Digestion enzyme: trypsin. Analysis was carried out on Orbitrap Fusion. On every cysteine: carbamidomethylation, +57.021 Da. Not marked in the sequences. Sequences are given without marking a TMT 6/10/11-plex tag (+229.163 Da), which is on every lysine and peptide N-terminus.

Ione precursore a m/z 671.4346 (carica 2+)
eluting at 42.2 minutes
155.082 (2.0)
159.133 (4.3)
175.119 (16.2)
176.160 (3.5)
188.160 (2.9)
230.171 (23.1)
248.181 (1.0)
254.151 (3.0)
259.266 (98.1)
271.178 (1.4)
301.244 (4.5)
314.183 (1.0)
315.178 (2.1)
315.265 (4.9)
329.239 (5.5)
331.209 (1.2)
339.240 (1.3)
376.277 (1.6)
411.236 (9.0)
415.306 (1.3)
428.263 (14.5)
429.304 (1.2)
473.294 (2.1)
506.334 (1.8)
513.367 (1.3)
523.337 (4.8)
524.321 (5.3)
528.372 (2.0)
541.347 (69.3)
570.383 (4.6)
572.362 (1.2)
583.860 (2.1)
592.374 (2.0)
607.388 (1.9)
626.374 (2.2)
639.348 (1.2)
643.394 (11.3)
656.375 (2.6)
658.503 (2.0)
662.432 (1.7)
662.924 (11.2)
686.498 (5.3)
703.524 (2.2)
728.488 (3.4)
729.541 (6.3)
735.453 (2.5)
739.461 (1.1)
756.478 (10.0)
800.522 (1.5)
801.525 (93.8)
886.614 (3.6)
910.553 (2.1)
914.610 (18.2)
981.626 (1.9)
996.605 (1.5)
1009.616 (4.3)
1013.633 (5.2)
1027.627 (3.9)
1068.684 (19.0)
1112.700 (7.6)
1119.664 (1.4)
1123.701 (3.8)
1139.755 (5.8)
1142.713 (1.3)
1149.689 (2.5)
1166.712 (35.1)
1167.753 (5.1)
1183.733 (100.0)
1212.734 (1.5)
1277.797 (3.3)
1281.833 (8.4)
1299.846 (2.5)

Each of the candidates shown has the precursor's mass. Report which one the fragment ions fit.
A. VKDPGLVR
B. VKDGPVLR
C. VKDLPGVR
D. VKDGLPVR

C

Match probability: 0.99
Peak assignments:
* 155.082 = internal PG
* 175.119 = y1
* 230.171 = tag ion
* 254.151 = internal PGV
* 271.178 = y5 2+
* 301.244 = a1
* 314.183 = y3-NH3
* 329.239 = b1
* 331.209 = y3
* 411.236 = y4-NH3
* 428.263 = y4
* 473.294 = internal KD
* 506.334 = b5 2+
* 524.321 = y5-NH3
* 541.347 = y5
* 639.348 = y6-NH3
* 656.375 = y6
* 658.503 = a2
* 662.432 = parent-H2O 2+
* 662.924 = parent-NH3 2+
* 686.498 = b2
* 801.525 = b3
* 886.614 = a4
* 914.610 = b4
* 996.605 = y7-NH3
* 1013.633 = y7
* 1068.684 = b6
* 1139.755 = a7
* 1167.753 = b7